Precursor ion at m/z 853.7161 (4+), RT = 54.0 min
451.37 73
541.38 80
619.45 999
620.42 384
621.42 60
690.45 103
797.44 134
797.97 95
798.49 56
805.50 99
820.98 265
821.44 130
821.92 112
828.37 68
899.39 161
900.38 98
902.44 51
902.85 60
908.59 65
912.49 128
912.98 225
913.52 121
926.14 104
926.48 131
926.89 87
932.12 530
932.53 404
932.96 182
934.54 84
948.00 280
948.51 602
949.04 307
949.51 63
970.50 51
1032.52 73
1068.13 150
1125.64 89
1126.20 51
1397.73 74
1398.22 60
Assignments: 451.37 is y1; 619.45 is y3; 690.45 is y4; 805.50 is y5; 934.54 is y6; 541.38 is b5++; 797.44 is b11++; 912.98 is b13++; 948.51 is b14++; 1032.52 is b16++; 620.42 is y3 isotope
Proposed sequence: [TMTpro]-TATAK[TMTpro]PTATAATEAPAADGTAEDAPAK[TMTpro] - fairly confident
Molecular formula: C128[13C]21H246N32[15N]6O51; Mass error: +0.1 ppm; Matched intensity: 41%; Backbone bonds with an ion: 10 of 26; Source protein: RNA polymerase sigma factor SigA (sigA, A0A291QGY4); Location: 101-127; Species: Streptomyces formicae; Observed mass: 3410.835 Da; Order taken from the database: T1-K5, P6-A11, T12-E13, P15-A16, A17-A21, P25-A26

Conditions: This one is from Streptomyces formicae. Recorded for this sample: material: whole-cell biomass; medium: SFM agar; time: 5 days growth. The peptides result from digestion with trypsin. These are CID spectra acquired on Orbitrap Eclipse. Fragment m/z values are accurate only to about 0.5.